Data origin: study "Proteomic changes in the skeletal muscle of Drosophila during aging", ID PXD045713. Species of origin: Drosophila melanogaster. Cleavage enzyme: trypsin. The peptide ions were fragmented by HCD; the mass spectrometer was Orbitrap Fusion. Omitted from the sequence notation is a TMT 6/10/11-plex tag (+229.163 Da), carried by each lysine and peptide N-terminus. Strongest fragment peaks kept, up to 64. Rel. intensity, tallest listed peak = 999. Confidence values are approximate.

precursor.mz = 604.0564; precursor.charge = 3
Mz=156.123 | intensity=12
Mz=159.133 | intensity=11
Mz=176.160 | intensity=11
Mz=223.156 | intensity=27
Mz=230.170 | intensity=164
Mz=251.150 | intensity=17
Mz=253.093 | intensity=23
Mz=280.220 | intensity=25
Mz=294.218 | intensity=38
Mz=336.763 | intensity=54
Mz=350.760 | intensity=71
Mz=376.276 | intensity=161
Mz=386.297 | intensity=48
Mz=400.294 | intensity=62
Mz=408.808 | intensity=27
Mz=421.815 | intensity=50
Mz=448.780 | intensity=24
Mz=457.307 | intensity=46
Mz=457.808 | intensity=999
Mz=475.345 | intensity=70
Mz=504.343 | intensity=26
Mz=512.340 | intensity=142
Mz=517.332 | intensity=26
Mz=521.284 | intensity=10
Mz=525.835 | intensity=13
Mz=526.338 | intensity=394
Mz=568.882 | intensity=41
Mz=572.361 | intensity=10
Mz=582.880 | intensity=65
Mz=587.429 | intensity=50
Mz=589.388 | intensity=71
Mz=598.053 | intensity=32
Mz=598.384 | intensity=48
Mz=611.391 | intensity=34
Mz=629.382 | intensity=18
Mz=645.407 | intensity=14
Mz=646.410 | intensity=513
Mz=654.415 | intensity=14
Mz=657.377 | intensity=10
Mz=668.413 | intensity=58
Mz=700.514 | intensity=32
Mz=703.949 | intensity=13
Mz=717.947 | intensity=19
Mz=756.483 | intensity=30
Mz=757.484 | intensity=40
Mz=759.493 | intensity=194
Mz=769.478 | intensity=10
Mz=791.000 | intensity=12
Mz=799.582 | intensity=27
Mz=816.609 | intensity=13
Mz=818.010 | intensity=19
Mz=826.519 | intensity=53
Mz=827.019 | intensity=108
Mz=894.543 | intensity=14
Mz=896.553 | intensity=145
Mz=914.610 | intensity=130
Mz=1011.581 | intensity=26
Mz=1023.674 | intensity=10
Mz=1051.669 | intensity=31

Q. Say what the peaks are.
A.
internal-HI-28 223.156
tag ion 230.170
internal-HI 251.150
internal-DH 253.093
b1^2 294.218
b2^2 350.760
y1 376.276
b3^2 400.294
y6^2 448.780
b4^2 457.808
y2 475.345
b5-18^2 517.332
b5^2 526.338
y3-17 572.361
b6^2 582.880
b1 587.429
y3 589.388
prec-18^3 598.053
prec-17^3 598.384
b7^2 611.391
y4-17 629.382
y4 646.410
b8^2 668.413
b2 700.514
b9^2 717.947
y5 759.493
b3 799.582
y6 896.553
b4 914.610
y7 1011.581
a5 1023.674
b5 1051.669

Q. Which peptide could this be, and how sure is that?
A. KLVDHIGNVK (prob. 99%)

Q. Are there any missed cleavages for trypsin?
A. It contains 1, located after K1.